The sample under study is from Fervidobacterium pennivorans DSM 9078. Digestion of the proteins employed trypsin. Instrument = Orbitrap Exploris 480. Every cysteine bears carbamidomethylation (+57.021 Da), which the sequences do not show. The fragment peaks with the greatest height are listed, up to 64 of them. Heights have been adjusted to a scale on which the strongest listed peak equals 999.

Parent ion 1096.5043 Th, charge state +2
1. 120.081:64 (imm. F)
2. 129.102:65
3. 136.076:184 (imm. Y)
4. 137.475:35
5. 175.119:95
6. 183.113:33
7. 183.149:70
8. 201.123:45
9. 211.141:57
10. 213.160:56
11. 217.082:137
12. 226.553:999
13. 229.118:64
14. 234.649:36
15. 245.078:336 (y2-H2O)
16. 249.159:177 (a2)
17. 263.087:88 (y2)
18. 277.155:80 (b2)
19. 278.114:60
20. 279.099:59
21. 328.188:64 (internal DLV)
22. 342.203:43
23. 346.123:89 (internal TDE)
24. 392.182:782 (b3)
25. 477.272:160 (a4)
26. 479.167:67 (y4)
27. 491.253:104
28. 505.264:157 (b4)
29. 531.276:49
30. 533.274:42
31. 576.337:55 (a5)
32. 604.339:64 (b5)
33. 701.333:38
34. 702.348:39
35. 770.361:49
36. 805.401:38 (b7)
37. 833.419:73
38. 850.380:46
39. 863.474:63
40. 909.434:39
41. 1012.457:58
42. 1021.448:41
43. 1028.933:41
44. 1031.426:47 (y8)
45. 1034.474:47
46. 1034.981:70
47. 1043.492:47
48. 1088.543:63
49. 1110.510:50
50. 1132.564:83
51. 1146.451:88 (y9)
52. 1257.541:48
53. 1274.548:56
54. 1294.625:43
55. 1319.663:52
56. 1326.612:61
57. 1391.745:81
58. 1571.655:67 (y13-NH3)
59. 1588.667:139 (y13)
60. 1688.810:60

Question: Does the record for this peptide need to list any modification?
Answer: Negative.

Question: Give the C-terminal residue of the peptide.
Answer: D, aspartate.

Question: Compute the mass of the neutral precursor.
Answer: Using (m/z − 1.00728) × 2, the mass is 2190.994 Da.

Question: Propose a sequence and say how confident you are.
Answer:
  LYDLVNSLQDKFNYTDED 99%

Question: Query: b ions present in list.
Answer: b2, b3, b4, b5 and b7.

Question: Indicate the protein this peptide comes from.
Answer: S-layer protein (Ferpe_1923, H9UEM9), residues 116 to 133.

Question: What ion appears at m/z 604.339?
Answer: The peak at m/z 604.339 is the ion b5, which here means the first 5 residues (LYDLV), charge 1+.

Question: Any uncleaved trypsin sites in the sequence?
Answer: n = 1; after K11.